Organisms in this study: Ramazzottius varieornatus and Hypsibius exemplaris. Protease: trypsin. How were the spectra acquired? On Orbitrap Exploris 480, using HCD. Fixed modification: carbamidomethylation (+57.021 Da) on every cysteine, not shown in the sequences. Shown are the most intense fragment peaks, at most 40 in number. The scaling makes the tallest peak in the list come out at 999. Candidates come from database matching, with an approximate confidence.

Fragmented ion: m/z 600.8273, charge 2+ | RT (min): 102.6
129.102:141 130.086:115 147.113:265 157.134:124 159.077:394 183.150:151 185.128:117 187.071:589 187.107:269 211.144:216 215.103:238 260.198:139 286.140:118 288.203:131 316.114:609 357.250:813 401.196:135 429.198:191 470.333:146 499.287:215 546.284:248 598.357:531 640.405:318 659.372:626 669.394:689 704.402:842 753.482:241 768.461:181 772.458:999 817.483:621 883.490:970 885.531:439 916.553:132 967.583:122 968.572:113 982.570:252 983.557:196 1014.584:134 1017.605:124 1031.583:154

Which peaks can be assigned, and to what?
288.20: y2; 546.28: y4; 659.37: y5; 772.46: y6; 1014.58: y8; 187.07: b2; 316.11: b3; 429.20: b4; 499.29: y8-NH3^2; 159.08: a2

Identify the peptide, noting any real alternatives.
DAEIILEELR
Confidence: 99%
Looks chimeric with: KLEGAVAVDVLSM[+15.9949]LPLK [z=3] - 147.11: y1; 260.20: y2; 357.25: y3; 470.33: y4; 598.36: b6; 669.39: b7; 704.40: y6; 768.46: b8; 817.48: y7; 883.49: b9; 916.55: y8; 1031.58: y9